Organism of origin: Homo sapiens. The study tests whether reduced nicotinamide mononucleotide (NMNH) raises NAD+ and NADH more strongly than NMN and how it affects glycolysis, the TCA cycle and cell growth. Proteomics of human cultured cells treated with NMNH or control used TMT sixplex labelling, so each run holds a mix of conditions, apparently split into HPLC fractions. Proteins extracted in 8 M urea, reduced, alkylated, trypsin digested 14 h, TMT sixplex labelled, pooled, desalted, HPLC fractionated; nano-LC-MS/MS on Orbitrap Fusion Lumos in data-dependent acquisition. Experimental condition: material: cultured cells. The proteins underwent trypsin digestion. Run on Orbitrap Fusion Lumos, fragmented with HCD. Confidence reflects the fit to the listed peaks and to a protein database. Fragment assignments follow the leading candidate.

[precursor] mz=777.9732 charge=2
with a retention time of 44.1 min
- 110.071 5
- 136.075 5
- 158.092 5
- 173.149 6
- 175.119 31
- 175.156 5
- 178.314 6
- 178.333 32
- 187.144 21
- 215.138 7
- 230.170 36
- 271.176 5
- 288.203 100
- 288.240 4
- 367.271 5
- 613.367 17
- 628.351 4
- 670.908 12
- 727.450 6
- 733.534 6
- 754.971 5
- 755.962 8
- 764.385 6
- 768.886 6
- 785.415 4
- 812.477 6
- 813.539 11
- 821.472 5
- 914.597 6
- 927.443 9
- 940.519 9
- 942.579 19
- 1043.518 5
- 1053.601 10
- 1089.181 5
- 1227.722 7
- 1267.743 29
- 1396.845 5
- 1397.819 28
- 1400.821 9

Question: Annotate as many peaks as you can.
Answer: 175.119 y(1) +R, 288.203 y(2) +L, 613.367 y(5) +PID, 1227.722 y(8) +QK(+229.16)E, 670.908 y(9)²⁺ +I, 727.450 y(10)²⁺ +I, 215.138 b(2) +TI, 813.539 b(5) +IQK(+229.16), 942.579 b(6) +E, 1267.743 b(9) +PID, 158.092 y(1)-NH3, 271.176 y(2)-NH3, 187.144 a(2), 230.170 intact tag

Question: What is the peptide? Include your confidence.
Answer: {"TIIQK(+229.16)EPIDLR": 0.99}

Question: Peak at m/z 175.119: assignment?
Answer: The peak at m/z 175.119 comes from y(1), that is, the last residue (R), charge 1+.